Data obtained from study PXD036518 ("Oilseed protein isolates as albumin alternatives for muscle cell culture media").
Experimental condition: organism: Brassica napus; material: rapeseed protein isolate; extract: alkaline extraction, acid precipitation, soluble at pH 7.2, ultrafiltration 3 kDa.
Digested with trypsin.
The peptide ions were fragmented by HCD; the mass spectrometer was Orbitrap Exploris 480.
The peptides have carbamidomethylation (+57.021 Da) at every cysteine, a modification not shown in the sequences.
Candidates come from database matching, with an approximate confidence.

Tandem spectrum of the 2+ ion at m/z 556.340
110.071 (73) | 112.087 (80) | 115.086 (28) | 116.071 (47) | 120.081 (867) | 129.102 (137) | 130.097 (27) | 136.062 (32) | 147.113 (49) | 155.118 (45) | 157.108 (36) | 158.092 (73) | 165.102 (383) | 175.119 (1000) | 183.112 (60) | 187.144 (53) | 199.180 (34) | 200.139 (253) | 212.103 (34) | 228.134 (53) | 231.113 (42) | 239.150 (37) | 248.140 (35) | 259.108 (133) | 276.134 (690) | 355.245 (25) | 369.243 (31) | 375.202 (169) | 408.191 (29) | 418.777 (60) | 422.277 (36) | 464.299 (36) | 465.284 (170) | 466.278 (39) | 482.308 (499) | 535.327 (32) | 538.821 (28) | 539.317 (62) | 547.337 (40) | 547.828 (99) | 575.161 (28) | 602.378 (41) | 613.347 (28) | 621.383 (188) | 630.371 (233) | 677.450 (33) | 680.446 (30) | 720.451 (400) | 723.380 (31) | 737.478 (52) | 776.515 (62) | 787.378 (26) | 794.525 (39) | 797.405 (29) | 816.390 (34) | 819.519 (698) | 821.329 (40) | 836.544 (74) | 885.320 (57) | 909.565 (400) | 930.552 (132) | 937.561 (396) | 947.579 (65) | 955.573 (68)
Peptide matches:
1. FQVVRPPLR, 95%
Modified residues: none; Formula: C52H86N16O11; Calculated monoisotopic mass: 1110.6662 Da; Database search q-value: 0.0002; Measured neutral mass: 1110.665 Da; Peptide ends: one end was not made by the enzyme
Interpreted peaks: {"112.087": "Imm-R-NH3", "120.081": "Imm-F", "157.108": "y1-H2O", "158.092": "y1-NH3", "175.119": "y1", "200.139": "QV-CO internal", "228.134": "QV internal", "248.140": "a2", "259.108": "b2-NH3", "276.134": "b2", "355.245": "VVR internal", "369.243": "y6++", "375.202": "b3", "418.777": "y7++", "464.299": "y4-H2O", "465.284": "y4-NH3", "482.308": "y4", "547.337": "precursor-H2O++", "547.828": "precursor-NH3++", "602.378": "a5", "613.347": "b5-NH3", "621.383": "y5-NH3", "630.371": "b5", "720.451": "y6-NH3", "737.478": "y6", "819.519": "y7-NH3", "836.544": "y7", "909.565": "a8", "937.561": "b8", "947.579": "y8-NH3"}